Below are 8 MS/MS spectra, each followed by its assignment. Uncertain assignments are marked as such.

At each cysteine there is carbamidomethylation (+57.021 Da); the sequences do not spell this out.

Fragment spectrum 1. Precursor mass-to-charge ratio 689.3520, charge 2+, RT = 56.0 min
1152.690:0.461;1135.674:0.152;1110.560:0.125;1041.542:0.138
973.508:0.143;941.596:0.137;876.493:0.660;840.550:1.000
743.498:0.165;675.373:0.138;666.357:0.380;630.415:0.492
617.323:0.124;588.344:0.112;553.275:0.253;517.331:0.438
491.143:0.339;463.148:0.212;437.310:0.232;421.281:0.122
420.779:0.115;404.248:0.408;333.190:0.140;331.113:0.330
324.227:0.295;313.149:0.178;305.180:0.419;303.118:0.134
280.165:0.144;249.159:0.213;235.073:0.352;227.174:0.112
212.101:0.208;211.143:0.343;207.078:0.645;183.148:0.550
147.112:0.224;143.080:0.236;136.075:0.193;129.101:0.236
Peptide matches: not identified

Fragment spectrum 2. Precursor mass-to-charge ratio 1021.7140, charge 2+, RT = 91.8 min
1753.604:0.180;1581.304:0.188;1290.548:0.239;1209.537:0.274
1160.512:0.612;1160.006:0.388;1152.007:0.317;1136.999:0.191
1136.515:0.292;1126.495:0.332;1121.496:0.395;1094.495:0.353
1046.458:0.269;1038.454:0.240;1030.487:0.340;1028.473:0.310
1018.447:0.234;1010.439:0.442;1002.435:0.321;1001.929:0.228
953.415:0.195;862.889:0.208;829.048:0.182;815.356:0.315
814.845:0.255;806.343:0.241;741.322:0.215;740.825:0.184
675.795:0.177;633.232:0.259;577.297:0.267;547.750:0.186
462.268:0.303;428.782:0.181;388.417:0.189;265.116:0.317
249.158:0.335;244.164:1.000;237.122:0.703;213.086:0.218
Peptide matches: none found

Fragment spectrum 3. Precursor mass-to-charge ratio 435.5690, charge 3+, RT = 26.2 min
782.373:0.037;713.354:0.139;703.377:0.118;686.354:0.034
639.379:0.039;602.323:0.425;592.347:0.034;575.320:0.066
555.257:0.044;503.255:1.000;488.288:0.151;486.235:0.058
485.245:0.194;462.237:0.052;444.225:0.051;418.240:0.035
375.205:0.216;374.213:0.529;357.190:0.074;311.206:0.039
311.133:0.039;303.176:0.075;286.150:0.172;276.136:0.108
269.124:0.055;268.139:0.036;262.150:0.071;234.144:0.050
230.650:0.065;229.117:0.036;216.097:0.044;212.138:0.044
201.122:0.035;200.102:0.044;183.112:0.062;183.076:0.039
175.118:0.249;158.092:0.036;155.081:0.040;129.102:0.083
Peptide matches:
1) IFVQSQVAEAGR [70%]
2) IFVQSQVEAAGR [15%]
The order of two neighbouring residues is in doubt.
Peak labels (top candidate): 175.118 is y1 | 303.176 is y3 | 503.255 is y5 | 602.323 is y6 | 488.288 is b4 | 575.320 is b5 | 703.377 is b6 | 158.092 is y1-NH3 | 286.150 is y3-NH3 | 485.245 is y5-H2O | 713.354 is y7-NH3 | 686.354 is b6-NH3 | 216.097 is int QS | 462.237 is int FVQS

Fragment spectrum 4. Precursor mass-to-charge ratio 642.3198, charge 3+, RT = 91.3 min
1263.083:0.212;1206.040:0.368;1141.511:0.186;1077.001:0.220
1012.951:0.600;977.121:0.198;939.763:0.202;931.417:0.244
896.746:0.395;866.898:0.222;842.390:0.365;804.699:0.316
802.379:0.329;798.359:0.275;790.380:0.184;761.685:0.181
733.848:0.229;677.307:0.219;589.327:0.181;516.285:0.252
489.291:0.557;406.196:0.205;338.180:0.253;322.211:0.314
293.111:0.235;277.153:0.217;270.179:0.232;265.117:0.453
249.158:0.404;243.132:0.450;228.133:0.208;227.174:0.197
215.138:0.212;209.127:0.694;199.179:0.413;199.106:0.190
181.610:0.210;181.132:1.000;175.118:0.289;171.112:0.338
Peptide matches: no confident match

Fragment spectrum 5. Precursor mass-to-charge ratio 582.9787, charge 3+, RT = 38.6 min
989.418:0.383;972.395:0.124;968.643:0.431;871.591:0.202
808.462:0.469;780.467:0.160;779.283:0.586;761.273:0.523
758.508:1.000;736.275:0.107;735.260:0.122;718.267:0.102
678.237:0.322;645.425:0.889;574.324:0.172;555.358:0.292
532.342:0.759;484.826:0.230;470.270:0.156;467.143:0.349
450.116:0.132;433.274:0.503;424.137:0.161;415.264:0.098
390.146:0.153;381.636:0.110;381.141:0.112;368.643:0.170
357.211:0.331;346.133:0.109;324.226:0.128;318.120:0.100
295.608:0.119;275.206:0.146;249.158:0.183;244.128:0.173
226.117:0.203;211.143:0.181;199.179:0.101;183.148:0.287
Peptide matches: unassigned

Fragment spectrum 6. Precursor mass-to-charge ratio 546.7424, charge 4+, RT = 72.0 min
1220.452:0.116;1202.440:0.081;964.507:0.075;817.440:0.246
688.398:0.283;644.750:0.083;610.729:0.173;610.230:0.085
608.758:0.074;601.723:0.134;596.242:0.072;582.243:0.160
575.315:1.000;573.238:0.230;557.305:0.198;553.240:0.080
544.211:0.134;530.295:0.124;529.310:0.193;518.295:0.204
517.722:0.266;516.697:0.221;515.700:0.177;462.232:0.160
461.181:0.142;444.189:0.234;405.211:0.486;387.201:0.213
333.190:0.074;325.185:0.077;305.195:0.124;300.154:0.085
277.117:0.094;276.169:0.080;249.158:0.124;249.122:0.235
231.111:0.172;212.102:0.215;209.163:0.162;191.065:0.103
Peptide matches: none found

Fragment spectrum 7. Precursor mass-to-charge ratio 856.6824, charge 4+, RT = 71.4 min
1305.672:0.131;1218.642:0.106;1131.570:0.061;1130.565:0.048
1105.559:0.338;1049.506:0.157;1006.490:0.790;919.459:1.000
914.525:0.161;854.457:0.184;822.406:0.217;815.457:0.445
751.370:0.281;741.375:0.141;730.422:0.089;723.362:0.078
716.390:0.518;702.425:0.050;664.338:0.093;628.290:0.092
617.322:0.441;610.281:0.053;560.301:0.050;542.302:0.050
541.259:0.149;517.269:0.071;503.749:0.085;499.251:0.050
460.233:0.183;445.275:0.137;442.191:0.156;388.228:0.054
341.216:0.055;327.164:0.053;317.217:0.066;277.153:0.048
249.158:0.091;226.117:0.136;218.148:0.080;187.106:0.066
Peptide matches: not identified

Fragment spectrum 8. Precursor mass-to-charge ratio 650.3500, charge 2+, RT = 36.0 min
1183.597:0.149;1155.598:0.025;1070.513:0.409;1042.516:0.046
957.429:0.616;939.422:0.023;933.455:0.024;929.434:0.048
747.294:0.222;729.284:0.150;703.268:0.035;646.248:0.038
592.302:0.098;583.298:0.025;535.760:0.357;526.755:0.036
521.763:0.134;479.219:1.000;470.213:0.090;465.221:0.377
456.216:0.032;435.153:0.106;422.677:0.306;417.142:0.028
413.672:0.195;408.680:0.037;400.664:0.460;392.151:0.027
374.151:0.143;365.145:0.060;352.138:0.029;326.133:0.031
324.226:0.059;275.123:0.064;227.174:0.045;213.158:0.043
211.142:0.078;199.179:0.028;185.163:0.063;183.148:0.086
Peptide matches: not identified

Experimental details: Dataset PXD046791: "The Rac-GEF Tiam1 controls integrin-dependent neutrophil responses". The sample is from Mus musculus. GST-Rac1-G15A pull-down on glutathione beads from fMLP-treated neutrophils; short SDS-PAGE, in-gel trypsin digestion, high-pH reversed-phase fractionation into four fractions (Oasis HLB tips); nanoLC-MS/MS on Orbitrap with FAIMS-Pro. Conditions of this sample: material: neutrophils; treatment: fMLP; bait GST-Rac1-G15A; extract: GST-Rac1-G15A pull-down, high-pH reversed-phase fractions. The peptides result from digestion with trypsin. Run on Orbitrap Fusion Lumos, fragmented with HCD.